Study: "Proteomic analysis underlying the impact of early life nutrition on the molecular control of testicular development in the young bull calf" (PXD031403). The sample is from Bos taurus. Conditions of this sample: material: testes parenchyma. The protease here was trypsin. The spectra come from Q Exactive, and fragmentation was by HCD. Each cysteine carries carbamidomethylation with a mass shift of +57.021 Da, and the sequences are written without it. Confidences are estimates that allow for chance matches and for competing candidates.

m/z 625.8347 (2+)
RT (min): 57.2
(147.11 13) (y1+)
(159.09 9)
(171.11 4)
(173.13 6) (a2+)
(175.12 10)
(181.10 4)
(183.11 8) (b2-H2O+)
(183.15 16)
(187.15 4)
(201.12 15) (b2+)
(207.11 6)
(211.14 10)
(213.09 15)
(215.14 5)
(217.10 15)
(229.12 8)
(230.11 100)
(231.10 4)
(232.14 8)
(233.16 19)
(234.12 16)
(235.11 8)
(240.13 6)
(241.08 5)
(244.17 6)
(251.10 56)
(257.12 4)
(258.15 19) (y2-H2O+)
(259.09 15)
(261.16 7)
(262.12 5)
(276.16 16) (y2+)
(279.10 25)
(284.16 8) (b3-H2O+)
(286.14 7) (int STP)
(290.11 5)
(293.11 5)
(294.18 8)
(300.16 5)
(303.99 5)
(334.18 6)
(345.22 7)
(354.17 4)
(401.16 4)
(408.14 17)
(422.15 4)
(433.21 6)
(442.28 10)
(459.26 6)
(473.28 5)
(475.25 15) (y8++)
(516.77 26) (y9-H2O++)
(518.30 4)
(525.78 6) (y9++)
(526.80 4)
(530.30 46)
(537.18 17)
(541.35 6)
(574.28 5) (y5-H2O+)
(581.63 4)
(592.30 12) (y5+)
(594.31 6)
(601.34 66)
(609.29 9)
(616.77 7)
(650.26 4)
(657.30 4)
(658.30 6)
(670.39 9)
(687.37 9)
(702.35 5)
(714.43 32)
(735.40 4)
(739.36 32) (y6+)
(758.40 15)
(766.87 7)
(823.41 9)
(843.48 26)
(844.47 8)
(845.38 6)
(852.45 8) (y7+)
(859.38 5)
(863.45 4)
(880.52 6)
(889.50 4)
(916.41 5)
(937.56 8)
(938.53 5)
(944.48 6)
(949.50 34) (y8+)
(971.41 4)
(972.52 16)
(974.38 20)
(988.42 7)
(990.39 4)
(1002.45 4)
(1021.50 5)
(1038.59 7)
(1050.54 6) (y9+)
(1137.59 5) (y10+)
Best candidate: ISTPIFSTQEK [very high, 99%]
Modified residues: none | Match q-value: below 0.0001 | Order not fixed by the main ion series: S7-Q9
Probably mixed in: DYEEIAGQLGR (2+), giving 175.12 [y1+] | 232.14 [y2+] | 279.10 [b2+] | 345.22 [y3+] | 408.14 [b3+] | 473.28 [y4+] | 530.30 [y5+] | 537.18 [b4+] | 601.34 [y6+] | 650.26 [b5+] | 714.43 [y7+]